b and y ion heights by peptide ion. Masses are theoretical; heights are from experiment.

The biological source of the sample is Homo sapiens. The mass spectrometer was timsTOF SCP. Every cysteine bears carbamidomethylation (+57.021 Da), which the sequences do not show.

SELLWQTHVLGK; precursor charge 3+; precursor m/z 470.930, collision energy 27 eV
```
317.218 82 "y3"
330.166 58 "b3"
391.730 77 "y7^2+"
416.287 84 "y4"
443.250 100 "b4"
484.769 98 "y8^2+"
541.311 80 "y9^2+"
553.346 33 "y5"
629.329 30 "b5"
654.393 37 "y6"
782.452 44 "y7"
968.531 31 "y8"
995.495 6 "b8"
```

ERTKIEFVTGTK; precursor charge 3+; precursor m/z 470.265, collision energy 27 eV
```
248.160 55 "y2"
286.151 75 "b2"
305.182 41 "y3"
379.214 95 "b6^2+"
406.230 58 "y4"
452.748 100 "b7^2+"
502.282 95 "b8^2+"
505.298 48 "y5"
515.294 56 "b4"
581.317 42 "b10^2+"
628.378 79 "b5"
631.841 90 "b11^2+"
652.366 64 "y6"
757.420 45 "b6"
781.409 41 "y7"
894.493 66 "y8"
904.489 50 "b7"
```

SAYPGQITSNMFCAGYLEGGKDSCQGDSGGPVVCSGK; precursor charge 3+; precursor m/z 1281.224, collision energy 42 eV
```
451.197 90 "y4"
604.273 77 "b6"
717.357 74 "b7"
746.387 35 "y7"
905.436 82 "b9"
947.461 25 "y10"
1150.520 44 "b11"
1174.520 100 "b22^2+"
1218.036 36 "b23^2+"
```

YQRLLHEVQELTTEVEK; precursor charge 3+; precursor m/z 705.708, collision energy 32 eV
```
375.224 42 "y3"
406.232 6 "b6^2+"
448.230 36 "b3"
470.754 68 "b7^2+"
520.288 76 "b8^2+"
538.777 64 "y9^2+"
561.314 84 "b4"
584.317 85 "b9^2+"
588.311 65 "y10^2+"
605.314 54 "y5"
648.838 44 "b10^2+"
652.833 64 "y11^2+"
674.398 63 "b5"
705.380 20 "b11^2+"
706.362 100 "y6"
721.362 54 "y12^2+"
811.457 5 "b6"
819.446 47 "y7"
870.949 63 "b14^2+"
940.500 34 "b7"
948.488 45 "y8"
1039.568 41 "b8"
1076.547 40 "y9"
1175.615 28 "y10"
```

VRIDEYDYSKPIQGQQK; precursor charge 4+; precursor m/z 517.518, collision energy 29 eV
```
256.177 26 "b2"
307.169 25 "b5^2+"
369.261 24 "b3"
399.727 32 "y7^2+"
446.214 14 "b7^2+"
460.251 33 "y4"
463.775 22 "y8^2+"
484.288 33 "b4"
507.291 37 "y9^2+"
588.310 25 "y5"
588.822 21 "y10^2+"
613.330 39 "b5"
646.336 100 "y11^2+"
701.394 20 "y6"
740.378 26 "b12^2+"
776.394 19 "b6"
798.447 35 "y7"
849.902 21 "y14^2+"
891.421 17 "b7"
1013.574 15 "y9"
```

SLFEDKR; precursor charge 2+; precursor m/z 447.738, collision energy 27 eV
```
201.123 43 "b2"
303.214 99 "y2"
418.241 51 "y3"
547.283 86 "y4"
694.352 100 "y5"
720.356 57 "b6"
```

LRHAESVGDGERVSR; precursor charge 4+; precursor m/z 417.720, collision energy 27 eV
```
204.129 12 "b3^2+"
262.151 20 "y2"
270.192 29 "b2"
304.169 21 "b5^2+"
347.685 29 "b6^2+"
352.196 100 "y6^2+"
361.219 59 "y3"
407.251 66 "b3"
409.709 20 "y7^2+"
438.220 29 "y8^2+"
478.288 20 "b4"
487.754 28 "y9^2+"
517.320 6 "y4"
531.270 20 "y10^2+"
595.792 24 "y11^2+"
607.331 39 "b5"
631.310 16 "y12^2+"
694.363 28 "b6"
703.385 10 "y6"
818.411 13 "y7"
```